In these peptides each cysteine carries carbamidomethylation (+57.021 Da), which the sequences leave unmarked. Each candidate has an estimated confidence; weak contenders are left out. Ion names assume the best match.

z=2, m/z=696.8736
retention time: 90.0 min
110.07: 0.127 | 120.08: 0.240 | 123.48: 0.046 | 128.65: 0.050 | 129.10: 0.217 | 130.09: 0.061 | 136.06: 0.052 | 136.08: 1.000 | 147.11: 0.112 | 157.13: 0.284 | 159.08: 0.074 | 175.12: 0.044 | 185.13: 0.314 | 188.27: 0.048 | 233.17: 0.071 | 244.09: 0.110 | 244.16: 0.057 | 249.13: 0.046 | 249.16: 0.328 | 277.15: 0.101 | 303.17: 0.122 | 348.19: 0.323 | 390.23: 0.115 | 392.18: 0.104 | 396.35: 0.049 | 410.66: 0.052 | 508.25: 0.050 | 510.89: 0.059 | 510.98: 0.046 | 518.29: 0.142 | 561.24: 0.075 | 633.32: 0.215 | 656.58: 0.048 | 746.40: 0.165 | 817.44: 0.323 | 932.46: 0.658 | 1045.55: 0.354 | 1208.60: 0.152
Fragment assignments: [(147.11, "y1 +K"), (390.23, "y4 +SGV"), (518.29, "y5 +Q"), (633.32, "y6 +D"), (746.40, "y7 +I"), (817.44, "y8 +A"), (932.46, "y9 +D"), (1045.55, "y10 +I"), (1208.60, "y11 +Y"), (185.13, "b2 +AL"), (348.19, "b3 +Y"), (129.10, "y1-H2O"), (130.09, "y1-NH3"), (157.13, "a2"), (244.09, "internal-DQ"), (249.16, "internal-LY-CO"), (277.15, "internal-LY"), (392.18, "internal-YID"), (136.08, "Y immonium")]
First choice: ALYIDAIDQSGVK [99%]
Molecular formula: C62H101N15O21
Calculated mass: 1391.7296 Da
Error: +2.2 ppm
Bonds covered: 9 of 12
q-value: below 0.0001
Species: Bacillus atrophaeus
Neutral mass: 1391.733 Da
Order not shown by the fragments: A1-L2, S10-V12

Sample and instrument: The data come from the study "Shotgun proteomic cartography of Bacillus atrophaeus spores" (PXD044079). Material from Bacillus atrophaeus ATCC 9372 was analysed. Recorded for this sample: strain: ATCC 9372; material: spores; extract: SDS-PAGE single band, trypsin digest. The proteins were cleaved with trypsin. Instrument | Q Exactive HF.